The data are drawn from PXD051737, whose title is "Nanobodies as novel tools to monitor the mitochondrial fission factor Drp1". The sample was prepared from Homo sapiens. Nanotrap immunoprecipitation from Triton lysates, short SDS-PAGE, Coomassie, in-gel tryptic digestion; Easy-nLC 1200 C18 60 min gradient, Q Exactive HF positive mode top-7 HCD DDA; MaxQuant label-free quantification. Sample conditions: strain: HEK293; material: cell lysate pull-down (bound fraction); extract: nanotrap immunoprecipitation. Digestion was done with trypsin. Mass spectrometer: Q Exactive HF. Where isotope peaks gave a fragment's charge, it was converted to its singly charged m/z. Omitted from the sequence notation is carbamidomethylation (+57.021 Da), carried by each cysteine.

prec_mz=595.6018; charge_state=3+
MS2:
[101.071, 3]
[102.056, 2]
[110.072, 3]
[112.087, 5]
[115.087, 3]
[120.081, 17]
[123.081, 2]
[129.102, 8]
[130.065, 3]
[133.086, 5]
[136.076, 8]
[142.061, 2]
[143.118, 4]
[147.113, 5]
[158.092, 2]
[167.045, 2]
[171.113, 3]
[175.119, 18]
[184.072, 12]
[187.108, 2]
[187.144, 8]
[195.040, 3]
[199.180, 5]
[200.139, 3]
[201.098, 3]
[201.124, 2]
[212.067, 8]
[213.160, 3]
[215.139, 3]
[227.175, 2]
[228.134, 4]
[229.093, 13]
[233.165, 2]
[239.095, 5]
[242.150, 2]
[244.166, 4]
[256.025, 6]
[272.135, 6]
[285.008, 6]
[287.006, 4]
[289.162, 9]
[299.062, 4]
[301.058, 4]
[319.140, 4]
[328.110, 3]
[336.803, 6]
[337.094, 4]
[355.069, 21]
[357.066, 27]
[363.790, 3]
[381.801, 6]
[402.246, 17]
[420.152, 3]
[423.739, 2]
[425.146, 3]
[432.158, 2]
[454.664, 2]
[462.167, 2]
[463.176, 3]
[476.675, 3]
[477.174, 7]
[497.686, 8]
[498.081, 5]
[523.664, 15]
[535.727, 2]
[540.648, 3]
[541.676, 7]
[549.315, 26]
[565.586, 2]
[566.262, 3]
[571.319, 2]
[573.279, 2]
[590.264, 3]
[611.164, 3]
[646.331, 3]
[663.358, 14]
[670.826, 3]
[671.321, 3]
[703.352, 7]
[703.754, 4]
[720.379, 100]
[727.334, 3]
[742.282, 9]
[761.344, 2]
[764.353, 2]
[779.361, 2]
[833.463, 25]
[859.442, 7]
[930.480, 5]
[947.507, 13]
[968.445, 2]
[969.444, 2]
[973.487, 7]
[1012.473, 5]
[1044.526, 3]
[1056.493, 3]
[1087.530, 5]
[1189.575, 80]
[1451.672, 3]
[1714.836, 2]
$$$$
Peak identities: [(175.119, "y(1) +R"), (289.162, "y(2) +N"), (402.246, "y(3) +I"), (549.315, "y(4) +F"), (663.358, "y(5) +N"), (720.379, "y(6) +G"), (833.463, "y(7) +L"), (947.507, "y(8) +N"), (229.093, "b(2) +NN"), (498.081, "b(4) +SE(+52.91)"), (611.164, "b(5) +L"), (158.092, "y(1)-NH3"), (272.135, "y(2)-NH3"), (646.331, "y(5)-NH3"), (703.352, "y(6)-NH3"), (930.480, "y(8)-NH3"), (1044.526, "y(9)-NH3"), (1451.672, "y(12)-H2O"), (212.067, "b(2)-NH3"), (201.098, "a(2)"), (143.118, "LG-CO internal"), (171.113, "LG internal"), (199.180, "LL-CO internal"), (200.139, "LN-CO internal"), (227.175, "LL internal"), (228.134, "LN internal"), (319.140, "GNF internal"), (112.087, "immonium R-NH3"), (120.081, "immonium F")]
Peptide: NNSELLNNLGNFINR and an iron(III) ion in place of three protons (+52.911 Da), position not fixed by the fragments
Estimated confidence: very likely
From protein: Methionine--tRNA ligase, cytoplasmic (MARS1, P56192); Location: 642-656; Organism: Homo sapiens; Neutral mass: 1783.784 Da